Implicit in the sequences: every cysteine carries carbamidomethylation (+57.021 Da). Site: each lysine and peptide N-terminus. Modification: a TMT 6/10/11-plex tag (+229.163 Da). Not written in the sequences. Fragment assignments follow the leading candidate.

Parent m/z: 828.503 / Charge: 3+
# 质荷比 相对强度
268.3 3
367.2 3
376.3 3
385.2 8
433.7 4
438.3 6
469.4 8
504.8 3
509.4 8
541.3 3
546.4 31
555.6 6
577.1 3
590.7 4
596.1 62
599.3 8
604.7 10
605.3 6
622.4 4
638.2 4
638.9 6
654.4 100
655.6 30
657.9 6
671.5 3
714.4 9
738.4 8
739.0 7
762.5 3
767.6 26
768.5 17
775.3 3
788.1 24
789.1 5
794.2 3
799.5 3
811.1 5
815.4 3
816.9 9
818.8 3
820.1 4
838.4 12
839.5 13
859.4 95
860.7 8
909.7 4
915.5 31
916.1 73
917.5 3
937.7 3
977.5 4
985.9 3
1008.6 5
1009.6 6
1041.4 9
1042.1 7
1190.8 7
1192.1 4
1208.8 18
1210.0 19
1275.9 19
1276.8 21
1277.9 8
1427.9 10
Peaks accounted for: y3 at 385.2, y6 at 654.4, y7 at 767.6, y8 at 838.4, y13 at 1275.9, b4 at 599.3, b8 at 937.7, b11 at 1208.8, b15²⁺ at 788.1, b17²⁺ at 859.4, b18²⁺ at 915.5, y3-H2O at 367.2, y4-H2O at 438.3, b21-H2O²⁺ at 1041.4
Likeliest peptide: AQAVPVAAATVPAVVAALPTAPLR
Confidence: probable, 90%
Other contenders: none in contention
Modifications: only the fixed ones
Share of listed intensity explained: 43%
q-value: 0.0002
Source protein: Ribosome production factor 1 (PAPYR_6219, A0ABQ8UI52)
Organism: Paratrimastix pyriformis
Observed mass: 2482.487 Da

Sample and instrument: Material from Paratrimastix pyriformis was analysed. Sample details: material: cells; tmt channels: differential centrifugation subcellular fractions (LOPIT). Protein cleavage by trypsin. The measurements used Orbitrap Fusion as the mass spectrometer and CID for fragmentation. MS2 resolution: low (0.5 m/z tolerance).